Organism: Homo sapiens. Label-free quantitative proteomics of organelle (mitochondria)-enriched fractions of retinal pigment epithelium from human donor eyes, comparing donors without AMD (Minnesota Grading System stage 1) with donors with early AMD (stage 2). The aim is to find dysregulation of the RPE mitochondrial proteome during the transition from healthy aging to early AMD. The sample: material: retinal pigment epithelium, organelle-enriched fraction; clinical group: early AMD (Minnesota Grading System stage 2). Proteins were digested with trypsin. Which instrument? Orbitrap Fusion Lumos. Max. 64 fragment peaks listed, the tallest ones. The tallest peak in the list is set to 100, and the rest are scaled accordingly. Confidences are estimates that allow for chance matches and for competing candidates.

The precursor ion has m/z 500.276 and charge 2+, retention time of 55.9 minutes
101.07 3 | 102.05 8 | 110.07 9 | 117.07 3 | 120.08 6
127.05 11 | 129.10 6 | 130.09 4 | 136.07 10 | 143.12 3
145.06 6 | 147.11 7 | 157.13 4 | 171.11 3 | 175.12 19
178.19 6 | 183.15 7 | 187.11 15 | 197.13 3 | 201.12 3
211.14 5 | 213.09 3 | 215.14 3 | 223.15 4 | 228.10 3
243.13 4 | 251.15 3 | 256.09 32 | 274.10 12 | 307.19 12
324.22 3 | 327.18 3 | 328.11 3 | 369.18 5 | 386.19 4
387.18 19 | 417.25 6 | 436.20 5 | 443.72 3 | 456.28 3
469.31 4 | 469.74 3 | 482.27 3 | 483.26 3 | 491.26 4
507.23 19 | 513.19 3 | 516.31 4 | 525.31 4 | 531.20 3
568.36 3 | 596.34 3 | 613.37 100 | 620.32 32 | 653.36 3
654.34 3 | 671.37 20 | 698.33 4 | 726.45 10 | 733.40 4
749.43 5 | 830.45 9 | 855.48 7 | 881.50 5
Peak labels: 175.12 is y1 +R | 417.25 is y3 +LE | 516.31 is y4 +V | 613.37 is y5 +P | 307.19 is y5^2 | 726.45 is y6 +L | 855.48 is y7 +E | 145.06 is b2 +GS | 274.10 is b3 +E | 387.18 is b4 +L | 596.34 is y5-NH3 | 127.05 is b2-H2O | 256.09 is b3-H2O | 369.18 is b4-H2O | 117.07 is a2 | 183.15 is int. LP-CO | 197.13 is int. PV | 211.14 is int. LP | 215.14 is int. EL-CO | 243.13 is int. EL | 102.05 is E immonium
Potential peptides: {"GSELPVLER": "near certain, 99%"}
Modified residues: none
Share of listed intensity explained: 53%
Bonds covered: 6 of 8
Taxon: Homo sapiens